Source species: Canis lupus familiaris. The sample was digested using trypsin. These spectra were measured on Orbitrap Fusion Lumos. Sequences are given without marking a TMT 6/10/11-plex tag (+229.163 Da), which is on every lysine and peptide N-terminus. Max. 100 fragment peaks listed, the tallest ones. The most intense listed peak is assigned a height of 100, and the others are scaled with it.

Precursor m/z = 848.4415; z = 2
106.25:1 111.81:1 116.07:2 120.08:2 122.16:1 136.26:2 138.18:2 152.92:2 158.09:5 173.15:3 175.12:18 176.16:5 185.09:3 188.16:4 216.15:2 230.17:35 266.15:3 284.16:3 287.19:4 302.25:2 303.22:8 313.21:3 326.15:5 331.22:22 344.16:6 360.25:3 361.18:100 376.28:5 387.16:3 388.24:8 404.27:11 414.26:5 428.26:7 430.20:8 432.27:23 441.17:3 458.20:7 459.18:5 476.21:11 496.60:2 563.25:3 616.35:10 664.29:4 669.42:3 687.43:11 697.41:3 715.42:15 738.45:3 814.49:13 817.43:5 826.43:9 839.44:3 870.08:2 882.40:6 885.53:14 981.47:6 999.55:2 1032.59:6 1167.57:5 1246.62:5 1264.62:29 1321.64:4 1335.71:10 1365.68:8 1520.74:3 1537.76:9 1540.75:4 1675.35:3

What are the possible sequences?
TTPSVVAFTSDGER (prob. 0.99)

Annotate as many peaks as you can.
y1+: 175.12
y3+: 361.18
y4+: 476.21
y5+: 563.25
y6+: 664.29
y8+: 882.40
y9+: 981.47
y11+: 1167.57
y12+: 1264.62
y13+: 1365.68
b1+: 331.22
b2+: 432.27
b4+: 616.35
b5+: 715.42
b6+: 814.49
b7+: 885.53
b8+: 1032.59
b11+: 1335.71
y1-NH3+: 158.09
y3-NH3+: 344.16
y4-H2O+: 458.20
y4-NH3+: 459.18
y12-H2O+: 1246.62
b2-H2O+: 414.26
b5-H2O+: 697.41
a1+: 303.22
a2+: 404.27
a5+: 687.43
precursor-H2O++: 839.44
int. PS: 185.09
int. PSV-H2O: 266.15
int. PSV: 284.16
imm. F: 120.08
whole tag: 230.17

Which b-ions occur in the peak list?
b1, b2, b4, b5, b6, b7, b8 and b11.

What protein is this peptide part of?
Stress-70 protein, mitochondrial (HSPA9, P99502), residues 86 to 99 (not unique: other genes encoding it, 3).

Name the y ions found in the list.
y1, y3, y4, y5, y6, y8, y9, y11, y12 and y13.